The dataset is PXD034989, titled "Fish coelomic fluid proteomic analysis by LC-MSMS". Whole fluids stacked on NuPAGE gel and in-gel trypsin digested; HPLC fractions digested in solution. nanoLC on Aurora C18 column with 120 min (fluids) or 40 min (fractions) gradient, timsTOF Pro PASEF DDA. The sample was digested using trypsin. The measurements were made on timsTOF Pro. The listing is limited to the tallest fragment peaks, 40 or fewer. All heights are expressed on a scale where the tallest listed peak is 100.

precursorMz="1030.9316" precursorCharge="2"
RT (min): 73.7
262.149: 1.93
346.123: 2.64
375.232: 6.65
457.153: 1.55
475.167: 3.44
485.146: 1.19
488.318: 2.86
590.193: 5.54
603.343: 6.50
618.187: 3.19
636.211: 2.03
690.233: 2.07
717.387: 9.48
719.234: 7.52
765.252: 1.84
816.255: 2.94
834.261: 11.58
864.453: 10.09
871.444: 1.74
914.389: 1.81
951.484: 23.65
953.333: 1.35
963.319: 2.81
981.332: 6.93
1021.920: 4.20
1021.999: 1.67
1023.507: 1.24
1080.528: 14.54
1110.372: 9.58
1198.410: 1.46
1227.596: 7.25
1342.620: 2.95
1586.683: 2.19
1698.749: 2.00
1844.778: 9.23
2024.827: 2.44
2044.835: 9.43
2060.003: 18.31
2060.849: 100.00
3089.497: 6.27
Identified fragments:
- 262.149: y2 +SR
- 375.232: y3 +I
- 488.318: y4 +I
- 603.343: y5 +D
- 717.387: y6 +N
- 864.453: y7 +F
- 951.484: y8 +S
- 1080.528: y9 +E
- 1227.596: y10 +F
- 1342.620: y11 +D
- 1586.683: y13 +DE
- 1844.778: y15 +EE
- 346.123: b3 +SEE
- 475.167: b4 +E
- 590.193: b5 +D
- 719.234: b6 +E
- 834.261: b7 +D
- 981.332: b8 +F
- 1110.372: b9 +E
- 457.153: b4-18
- 816.255: b7-18
- 963.319: b8-18
- 953.333: a8
- 1021.920: precursor-18^2
- 2060.849: precursor
Sequence: SEEEDEDFESFNDIISR (99%)
Molecular formula: C86H125N21O38
Calculated monoisotopic mass: 2059.8494 Da
Matched intensity: 82%
Bonds covered: 14 of 16
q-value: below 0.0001